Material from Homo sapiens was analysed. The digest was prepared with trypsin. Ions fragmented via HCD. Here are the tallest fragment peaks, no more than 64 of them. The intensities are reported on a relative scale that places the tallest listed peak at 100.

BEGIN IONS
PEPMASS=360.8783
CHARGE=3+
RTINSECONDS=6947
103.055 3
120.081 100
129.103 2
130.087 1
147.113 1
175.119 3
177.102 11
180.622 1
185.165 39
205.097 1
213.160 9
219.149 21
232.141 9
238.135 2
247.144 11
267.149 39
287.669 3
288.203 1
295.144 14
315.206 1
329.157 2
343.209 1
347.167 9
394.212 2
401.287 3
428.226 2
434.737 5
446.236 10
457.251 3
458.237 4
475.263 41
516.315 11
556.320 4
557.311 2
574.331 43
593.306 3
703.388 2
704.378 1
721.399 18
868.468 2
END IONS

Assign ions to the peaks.
147.11 y1 | 180.62 y3(2+) | 475.26 y4 | 238.14 y4(2+) | 574.33 y5 | 287.67 y5(2+) | 868.47 y7 | 434.74 y7(2+) | 213.16 b2 | 721.40 b6 | 129.10 y1-18 | 130.09 y1-17 | 343.21 y3-17 | 457.25 y4-18 | 458.24 y4-17 | 703.39 b6-18 | 185.17 a2 | 219.15 int(VF-28) | 247.14 int(VF) | 267.15 int(FF-28) | 295.14 int(FF) | 329.16 int(N[Deamidated]GR) | 394.21 int(VFF) | 428.23 int(VN[Deamidated]GR) | 120.08 immonium F

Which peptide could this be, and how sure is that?
LVFFVN[Deamidated]GRK - very strong, 99%

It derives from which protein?
Xanthine dehydrogenase/oxidase (XDH, P47989), residues 6 to 14.

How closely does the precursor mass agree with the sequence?
The m/z calculates to 360.8782, so the error is +0.3 ppm.